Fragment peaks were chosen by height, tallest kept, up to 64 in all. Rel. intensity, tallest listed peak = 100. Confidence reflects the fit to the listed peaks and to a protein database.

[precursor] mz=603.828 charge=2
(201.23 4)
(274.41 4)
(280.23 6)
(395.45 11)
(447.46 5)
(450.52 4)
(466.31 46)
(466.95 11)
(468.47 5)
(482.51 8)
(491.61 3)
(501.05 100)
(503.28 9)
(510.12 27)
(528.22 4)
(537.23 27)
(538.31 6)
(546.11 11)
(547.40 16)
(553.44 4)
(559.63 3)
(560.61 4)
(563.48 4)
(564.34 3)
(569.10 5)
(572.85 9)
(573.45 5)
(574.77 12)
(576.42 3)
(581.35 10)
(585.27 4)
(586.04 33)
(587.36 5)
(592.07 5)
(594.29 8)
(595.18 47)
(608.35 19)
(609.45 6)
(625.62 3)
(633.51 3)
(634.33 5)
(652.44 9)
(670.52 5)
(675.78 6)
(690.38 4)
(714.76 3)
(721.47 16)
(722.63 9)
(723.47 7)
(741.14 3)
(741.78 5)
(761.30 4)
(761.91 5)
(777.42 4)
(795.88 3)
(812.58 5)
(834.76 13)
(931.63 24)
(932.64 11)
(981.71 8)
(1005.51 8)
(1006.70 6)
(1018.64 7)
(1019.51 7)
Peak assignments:
m/z 395.45: y3 +GYR
m/z 466.31: y4 +A
m/z 537.23: y5 +A
m/z 608.35: y6 +A
m/z 721.47: y7 +L
m/z 931.63: y9 +PL
m/z 1018.64: y10 +S
m/z 510.12: y10++
m/z 553.44: y11++ +S
m/z 670.52: b7
m/z 812.58: b9 +AA
m/z 501.05: y10-H2O++
m/z 581.35: b6-H2O
m/z 652.44: b7-H2O
m/z 595.18: p-H2O++
m/z 538.31: y5 iso1
m/z 609.45: y6 iso1
m/z 722.63: y7 iso1
m/z 932.64: y9 iso1
Candidate sequences: {"TSSPLLAAAGYR": "confident"}
Intensity explained: 57%
Bond coverage: 8 of 11
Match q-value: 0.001
Protein: Polycomb protein esc (esc, Q24338)
Position in protein: 138-149
Species: Drosophila melanogaster
Neutral mass: 1205.641 Da

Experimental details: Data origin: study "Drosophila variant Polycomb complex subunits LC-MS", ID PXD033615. Biological source: Drosophila melanogaster. Experimental condition: material: embryo nuclear extract; time: 12 to 24 h embryos; treatment: bait Jarid2; genotype: BioTAP-tagged transgenic line; method: BioTAP-XL affinity purification. Protease: trypsin. Fragmentation: CID. Fragments were measured at unit resolution, so match them within 0.5 m/z.